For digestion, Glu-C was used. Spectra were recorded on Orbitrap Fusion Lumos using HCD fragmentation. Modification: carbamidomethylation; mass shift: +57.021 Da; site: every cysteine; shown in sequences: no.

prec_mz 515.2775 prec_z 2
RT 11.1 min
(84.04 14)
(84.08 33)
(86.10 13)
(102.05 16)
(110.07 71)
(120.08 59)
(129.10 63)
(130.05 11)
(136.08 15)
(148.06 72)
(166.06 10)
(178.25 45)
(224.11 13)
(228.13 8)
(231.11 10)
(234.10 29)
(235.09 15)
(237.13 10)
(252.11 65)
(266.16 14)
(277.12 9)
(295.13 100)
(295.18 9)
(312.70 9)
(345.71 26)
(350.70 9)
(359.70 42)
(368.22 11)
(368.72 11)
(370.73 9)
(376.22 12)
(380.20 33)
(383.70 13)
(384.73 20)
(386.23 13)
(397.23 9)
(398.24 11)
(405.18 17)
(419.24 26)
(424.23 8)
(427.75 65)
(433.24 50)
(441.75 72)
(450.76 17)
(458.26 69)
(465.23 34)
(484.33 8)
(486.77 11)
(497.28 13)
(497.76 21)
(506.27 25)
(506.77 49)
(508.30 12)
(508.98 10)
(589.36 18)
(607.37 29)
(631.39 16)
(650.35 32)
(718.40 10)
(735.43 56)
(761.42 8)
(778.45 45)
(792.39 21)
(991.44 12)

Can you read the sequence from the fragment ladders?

For the precursor at m/z 515.2775 in charge state 2+, the neutral mass is 1028.540 Da.

The y ions, taken from the C-terminus, build up from water plus a proton (19.018):
y1 148.06: +129.04 = E
y2 295.13: +147.07 = F
y 650.35: +355.22 = a gap, left open
y 778.45: +128.10 = K
MH+ exceeds the last y ion by 251.10, corresponding to tentatively H + N, order unknown

b ladder, starting at 1.007 for a proton, read from the N-terminus:
b 252.11: +251.10 = tentatively H + N, order unknown
b 380.20: +128.09 = K
b 508.30: +128.10 = K
b 607.37: +99.07 = V
b 735.43: +128.06 = Q
MH+ - H2O - last b ion: 276.11 = tentatively E + F, order unknown

Combined: [251.10]KKVQFE. These steps give only the mass of each gap.

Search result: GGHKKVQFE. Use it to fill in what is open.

The gap of 251.10 is GGH, calculated 251.102.
Whole peptide: calculated 1028.540 Da, measured 1028.540.

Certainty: confident
Assigned peaks:
84.04: immonium E-H2O
84.08: immonium K-NH3
102.05: immonium E
110.07: immonium H
120.08: immonium F
130.05: y1-H2O
148.06: y1
224.11: a3
228.13: int. VQ
234.10: b3-H2O
252.11: b3
266.16: int. HK
277.12: y2-H2O
295.13: y2
295.18: b6-H2O^2+
359.70: b7-NH3^2+
368.22: b7^2+
380.20: b4
405.18: y3-H2O
433.24: b8-NH3^2+
441.75: b8^2+
458.26: y7^2+
484.33: int. KKVQ
486.77: y8^2+
506.27: p-H2O^2+
506.77: p-NH3^2+
508.30: b5
589.36: b6-H2O
607.37: b6
650.35: y5
718.40: b7-NH3
735.43: b7
761.42: y6-NH3
778.45: y6